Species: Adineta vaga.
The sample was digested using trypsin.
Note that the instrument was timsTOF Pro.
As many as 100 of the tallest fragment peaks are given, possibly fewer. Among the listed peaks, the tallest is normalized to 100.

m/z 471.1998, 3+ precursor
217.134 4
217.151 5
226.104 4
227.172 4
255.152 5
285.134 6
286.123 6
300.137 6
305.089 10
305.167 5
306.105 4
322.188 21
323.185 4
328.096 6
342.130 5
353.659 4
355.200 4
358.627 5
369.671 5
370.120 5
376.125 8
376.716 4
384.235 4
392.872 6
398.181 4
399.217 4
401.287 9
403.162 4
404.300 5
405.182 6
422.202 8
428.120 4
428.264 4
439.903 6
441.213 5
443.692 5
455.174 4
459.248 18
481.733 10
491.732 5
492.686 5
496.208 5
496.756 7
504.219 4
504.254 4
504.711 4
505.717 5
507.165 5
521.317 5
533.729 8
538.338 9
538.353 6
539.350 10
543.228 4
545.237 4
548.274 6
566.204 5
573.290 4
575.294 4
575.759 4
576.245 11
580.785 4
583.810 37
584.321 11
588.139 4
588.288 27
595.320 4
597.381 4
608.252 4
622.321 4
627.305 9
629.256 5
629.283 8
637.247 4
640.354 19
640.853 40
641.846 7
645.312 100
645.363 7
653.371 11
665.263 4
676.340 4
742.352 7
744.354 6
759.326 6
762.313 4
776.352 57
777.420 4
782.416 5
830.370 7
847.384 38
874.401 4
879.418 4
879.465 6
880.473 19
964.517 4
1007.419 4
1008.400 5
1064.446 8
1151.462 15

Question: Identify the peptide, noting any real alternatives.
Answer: PYSGC(+57.02)AMGEHFR
Reliability: 0.99
Other possibilities: none found

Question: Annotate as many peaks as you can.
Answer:
322.188: y_2
459.248: y_3
588.288: y_4
645.312: y_5
776.352: y_6
847.384: y_7
1007.419: y_8
504.219: y_8^2
1064.446: y_9
1151.462: y_10
576.245: y_10^2
405.182: b_4
627.305: y_5-18
759.326: y_6-17
830.370: y_7-17
455.174: MGEH internal

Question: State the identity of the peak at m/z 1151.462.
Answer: The signal at m/z 1151.462 corresponds to y_10, namely the last 10 residues (SGCAMGEHFR), charge 1+.

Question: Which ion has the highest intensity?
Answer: m/z 645.312 = y_5; the last 5 residues (GEHFR), charge 1+.

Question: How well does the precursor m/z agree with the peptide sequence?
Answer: The expected m/z is 471.2009, making the error -2.3 ppm.